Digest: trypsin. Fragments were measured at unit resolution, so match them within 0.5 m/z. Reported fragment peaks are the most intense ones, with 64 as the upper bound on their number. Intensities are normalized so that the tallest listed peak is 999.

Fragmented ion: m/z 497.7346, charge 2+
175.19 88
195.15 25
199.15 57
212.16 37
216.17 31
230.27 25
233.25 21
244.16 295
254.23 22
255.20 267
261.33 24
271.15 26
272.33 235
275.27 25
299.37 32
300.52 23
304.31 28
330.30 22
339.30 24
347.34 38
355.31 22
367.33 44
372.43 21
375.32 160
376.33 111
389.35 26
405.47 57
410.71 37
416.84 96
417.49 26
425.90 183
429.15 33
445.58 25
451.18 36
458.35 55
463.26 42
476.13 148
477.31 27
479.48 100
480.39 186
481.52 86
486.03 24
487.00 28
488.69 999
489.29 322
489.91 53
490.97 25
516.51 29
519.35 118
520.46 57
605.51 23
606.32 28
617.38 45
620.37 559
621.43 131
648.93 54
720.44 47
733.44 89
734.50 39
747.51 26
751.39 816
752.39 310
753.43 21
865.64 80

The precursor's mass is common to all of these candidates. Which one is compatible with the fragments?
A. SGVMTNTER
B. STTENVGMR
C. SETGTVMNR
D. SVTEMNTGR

SGVMTNTER, candidate A. b and y ion matches: 11 for A, 1 for B, 7 for C and 2 for D.

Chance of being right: 99%
What each peak is:
175.19	y1
216.17	a3
244.16	b3
304.31	y2
375.32	b4
416.84	y7-H2O++
425.90	y7++
458.35	b5-H2O
488.69	precursor-H2O++
519.35	y4
620.37	y5
621.43	y5 isotope
733.44	y6-H2O
734.50	y6-H2O isotope
751.39	y6
752.39	y6 isotope